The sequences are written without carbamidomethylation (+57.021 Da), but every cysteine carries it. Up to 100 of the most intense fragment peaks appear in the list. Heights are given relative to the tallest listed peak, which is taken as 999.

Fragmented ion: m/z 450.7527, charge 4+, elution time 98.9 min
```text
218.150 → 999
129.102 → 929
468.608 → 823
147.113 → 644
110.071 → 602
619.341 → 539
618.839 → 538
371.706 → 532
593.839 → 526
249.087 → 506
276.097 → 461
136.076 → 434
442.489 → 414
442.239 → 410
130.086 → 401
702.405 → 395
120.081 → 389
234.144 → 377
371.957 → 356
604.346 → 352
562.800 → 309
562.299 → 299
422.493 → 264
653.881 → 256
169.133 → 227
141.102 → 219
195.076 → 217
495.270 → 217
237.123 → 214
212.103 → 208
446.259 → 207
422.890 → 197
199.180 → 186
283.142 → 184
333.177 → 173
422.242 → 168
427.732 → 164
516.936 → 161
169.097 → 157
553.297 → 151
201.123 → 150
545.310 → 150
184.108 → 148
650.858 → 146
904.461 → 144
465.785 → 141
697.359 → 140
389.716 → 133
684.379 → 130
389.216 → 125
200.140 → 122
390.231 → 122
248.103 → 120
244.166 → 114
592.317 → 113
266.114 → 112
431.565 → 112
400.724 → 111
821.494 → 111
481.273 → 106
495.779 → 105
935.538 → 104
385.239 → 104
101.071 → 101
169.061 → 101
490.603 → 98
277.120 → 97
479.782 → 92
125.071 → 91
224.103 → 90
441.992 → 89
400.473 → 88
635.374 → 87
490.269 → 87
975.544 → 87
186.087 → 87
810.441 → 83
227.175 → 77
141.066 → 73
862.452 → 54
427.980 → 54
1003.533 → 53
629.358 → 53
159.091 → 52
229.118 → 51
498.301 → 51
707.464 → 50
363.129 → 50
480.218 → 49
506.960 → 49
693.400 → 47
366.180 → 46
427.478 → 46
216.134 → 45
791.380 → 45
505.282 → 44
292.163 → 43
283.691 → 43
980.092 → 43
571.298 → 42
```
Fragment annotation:
| m/z | ion |
|---|---|
| 101.071 | immonium Q |
| 110.071 | immonium H |
| 129.102 | y1-H2O |
| 130.086 | y1-NH3 |
| 147.113 | y1 |
| 184.108 | a2 |
| 195.076 | b2-NH3 |
| 200.140 | y2-H2O |
| 201.123 | y2-NH3 |
| 212.103 | b2 |
| 218.150 | y2 |
| 266.114 | b3-NH3 |
| 283.142 | b3 |
| 292.163 | y5^2 |
| 333.177 | y3 |
| 422.242 | y16^4 |
| 422.493 | y16^4+i |
| 446.259 | y4 |
| 468.608 | y13^3 |
| 495.779 | b9^2 |
| 604.346 | y11^2 |
| 653.881 | y12^2 |
| 693.400 | y13-H2O^2 |
| 697.359 | y7 |
| 702.405 | y13^2 |
| 810.441 | y8 |
Candidate: NPANPVQRILGGHLDAK (0.99)
Mods: none
Formula: C78H130N26O23
Theoretical neutral mass: 1798.9802 Da
Precursor mass error: +0.8 ppm
Cleavages seen: 13 of 16
Neutral mass: 1798.982 Da
Residues the ladder does not order: Q7-I9
Likely interfering peptide: ILDRWIYGVSK, charge 3, m/z 450.59; its peaks: b2 227.175, y2 234.144, y4 390.231, b4 498.301, y5 553.297, b5 684.379

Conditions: Organism: Homo sapiens. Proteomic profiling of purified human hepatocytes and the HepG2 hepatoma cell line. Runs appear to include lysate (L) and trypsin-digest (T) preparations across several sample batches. Sample details: method: Q Exactive, LC-MS/MS. Proteins were subjected to digestion with trypsin. Which fragmentation method? HCD.